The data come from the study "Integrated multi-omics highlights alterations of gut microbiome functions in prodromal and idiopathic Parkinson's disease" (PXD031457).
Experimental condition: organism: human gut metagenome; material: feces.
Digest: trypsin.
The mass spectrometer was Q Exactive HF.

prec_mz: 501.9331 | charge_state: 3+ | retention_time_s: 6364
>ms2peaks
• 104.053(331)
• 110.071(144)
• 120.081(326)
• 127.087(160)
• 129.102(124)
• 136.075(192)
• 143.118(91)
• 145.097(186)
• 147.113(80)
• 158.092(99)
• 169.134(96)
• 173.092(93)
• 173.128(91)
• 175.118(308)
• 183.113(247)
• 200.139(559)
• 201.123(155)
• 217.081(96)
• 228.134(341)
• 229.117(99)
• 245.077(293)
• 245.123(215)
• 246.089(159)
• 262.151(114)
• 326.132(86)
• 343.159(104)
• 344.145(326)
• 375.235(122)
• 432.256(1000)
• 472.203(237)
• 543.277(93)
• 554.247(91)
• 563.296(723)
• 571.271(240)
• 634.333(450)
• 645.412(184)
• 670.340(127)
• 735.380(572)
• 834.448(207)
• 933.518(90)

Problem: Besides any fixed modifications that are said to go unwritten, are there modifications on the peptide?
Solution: No, there is none to report.

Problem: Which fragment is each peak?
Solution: 175.118 -> y1+ +R, 262.151 -> y2+ +S, 375.235 -> y3+ +I, 432.256 -> y4+ +G, 563.296 -> y5+ +M, 634.333 -> y6+ +A, 735.380 -> y7+ +T, 834.448 -> y8+ +V, 933.518 -> y9+ +V, 228.134 -> b2+ +NL, 343.159 -> b3+ +D, 472.203 -> b4+ +E, 571.271 -> b5+ +V, 670.340 -> b6+ +V, 158.092 -> y1-NH3+, 245.123 -> y2-NH3+, 326.132 -> b3-NH3+, 554.247 -> b5-NH3+, 200.139 -> a2+, 543.277 -> a5+, 145.097 -> internal-TA-CO, 173.092 -> internal-TA, 173.128 -> internal-VT-CO, 183.113 -> internal-VT-H2O, 201.123 -> internal-VT, 217.081 -> internal-DE-CO, 229.117 -> internal-LD, 245.077 -> internal-DE, 344.145 -> internal-DEV, 104.053 -> imm(M)

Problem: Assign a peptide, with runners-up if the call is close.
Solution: NLDEVVVTAMGISR [near certain]